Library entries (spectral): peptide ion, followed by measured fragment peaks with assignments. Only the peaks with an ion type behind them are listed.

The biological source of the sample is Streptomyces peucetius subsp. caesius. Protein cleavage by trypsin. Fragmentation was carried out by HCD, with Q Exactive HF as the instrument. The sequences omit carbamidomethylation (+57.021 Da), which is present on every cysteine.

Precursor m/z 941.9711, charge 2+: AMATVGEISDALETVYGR
136.075	58	immonium Y
173.093	74	internal AT
173.129	77	internal TV-CO
175.090	229	a2
175.119	68	y1
183.114	54	internal TV-H2O
201.124	72	internal TV
203.085	369	b2
232.141	88	y2
274.122	119	b3
300.155	50	internal GEI
357.159	333	b4-H2O
375.171	99	b4
387.188	53	internal TVGE
395.204	167	y3
456.230	147	b5-H2O
494.269	221	y4
513.247	53	b6-H2O
595.321	200	y5
642.294	54	b7-H2O
724.359	119	y6
837.456	72	y7
908.481	321	y8
1023.514	165	y9
1110.543	608	y10
1223.624	384	y11
1352.658	142	y12
1409.689	999	y13
1508.774	245	y14
1609.796	63	y15
Match confidence: 99%

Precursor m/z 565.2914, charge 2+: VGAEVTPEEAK
84.045	104	immonium E-H2O
84.081	133	immonium K-NH3
101.071	155	internal GA-CO
102.055	164	immonium E
129.066	218	internal GA
129.103	228	a2
130.087	59	y1-NH3
147.113	91	y1
157.097	916	b2
171.114	65	internal TP-CO
173.092	207	internal AE-CO
199.107	59	internal TP
201.087	341	internal AE
201.124	166	y2-NH3
218.151	141	y2
227.103	103	internal PE
228.134	336	b3
258.110	221	internal GAE
287.149	103	y5++
300.158	92	internal AEV
329.183	296	y3-H2O
347.194	117	y3
356.147	179	internal PEE
357.178	223	b4
427.184	130	internal PEEA
457.194	81	internal TPEE
476.235	63	y4
556.281	73	precursor-H2O++
573.288	999	y5
656.334	69	y6-H2O
674.334	609	y6
773.407	409	y7
902.444	151	y8
973.491	93	y9
1030.504	226	y10
Match confidence: 99%

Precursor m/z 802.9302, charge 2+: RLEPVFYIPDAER
112.087	80	immonium R-NH3
120.081	349	immonium F
136.076	181	immonium Y
157.108	132	y1-H2O
158.092	86	y1-NH3
169.134	93	internal PV-CO
175.119	973	y1
197.128	66	internal PV
201.087	83	internal AE
213.088	98	internal PD
227.102	70	internal EP
284.124	99	internal PDA
304.164	86	y2
371.239	123	a3
375.199	999	y3
382.209	140	b3-NH3
399.236	448	b3
570.249	199	y5-NH3
587.282	126	y5
742.430	118	b6
794.415	429	precursor-NH3++
863.425	67	y7
905.485	158	b7
1010.502	74	y8
1018.571	268	b8
1206.613	456	y10
1213.646	105	b10-NH3
1230.652	545	b10
1335.678	80	y11
1402.731	133	a12
1430.740	142	b12
1431.724	142	y12-NH3
1448.735	129	y12
Match confidence: 99%

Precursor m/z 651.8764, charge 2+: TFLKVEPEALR
102.056	66	immonium E
120.081	405	immonium F
158.093	67	y1-NH3
175.119	478	y1
221.129	999	a2
228.171	50	internal KV
242.187	356	internal LK
249.124	815	b2
359.242	97	y3
362.207	81	b3
462.760	51	y8-NH3++
471.276	241	y8++
527.816	55	y9++
568.307	52	y5-NH3
571.360	88	b5-H2O
585.337	720	y5
589.371	108	b5
696.369	67	y6-H2O
714.379	567	y6
718.420	53	b6
813.448	991	y7
941.543	491	y8
1054.633	250	y9
Match confidence: 99%